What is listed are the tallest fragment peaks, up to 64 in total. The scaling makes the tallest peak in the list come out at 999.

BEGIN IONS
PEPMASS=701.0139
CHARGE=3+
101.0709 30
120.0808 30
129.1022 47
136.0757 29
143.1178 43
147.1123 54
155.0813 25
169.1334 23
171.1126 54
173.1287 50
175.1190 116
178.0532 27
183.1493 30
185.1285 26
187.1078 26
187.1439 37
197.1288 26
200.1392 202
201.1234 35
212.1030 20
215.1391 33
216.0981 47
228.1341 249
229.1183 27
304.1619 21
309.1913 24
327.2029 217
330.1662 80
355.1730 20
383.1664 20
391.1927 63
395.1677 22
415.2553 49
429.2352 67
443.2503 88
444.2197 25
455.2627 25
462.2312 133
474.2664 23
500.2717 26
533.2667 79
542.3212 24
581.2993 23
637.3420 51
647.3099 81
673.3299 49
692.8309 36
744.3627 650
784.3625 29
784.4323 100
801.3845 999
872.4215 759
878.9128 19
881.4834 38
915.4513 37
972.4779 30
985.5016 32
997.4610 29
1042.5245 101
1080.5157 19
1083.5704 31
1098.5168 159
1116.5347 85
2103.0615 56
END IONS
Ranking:
#1 NLVQSTASGGGSGLAGPNAASER [99%]
Modifications: none | Elemental formula: C84H141N29O34 | Precursor error: +0.1 ppm | Intensity explained: 77% | Bonds covered: 16 of 22 | Order not fixed by the main ion series: N1-L2, S5-G10
Fragment annotation: y8 801.3845; y9 872.4215; y7 744.3627; b2 228.1341; b3 327.2029; a2 200.1392; b13-H2O 1098.5168; y4 462.2312; y1 175.1190; y11 1042.5245; b13 1116.5347; y6 647.3099; y5 533.2667; y3 391.1927; internal GL 171.1126; internal QS 216.0981; internal GL-CO 143.1178; b10 915.4513; y10 985.5016; imm Q 101.0709; b11 972.4779; y8-NH3 784.3625; internal LA 185.1285; internal GP 155.0813; b4 455.2627; y4-H2O 444.2197; b3-H2O 309.1913; y2 304.1619; internal PN 212.1030; y20-H2O++ 878.9128

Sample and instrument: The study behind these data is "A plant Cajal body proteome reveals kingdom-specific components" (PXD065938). The sample originates from Nicotiana benthamiana. Proteins were proteolysed with trypsin. Note that fragments of known charge are reported as if singly charged.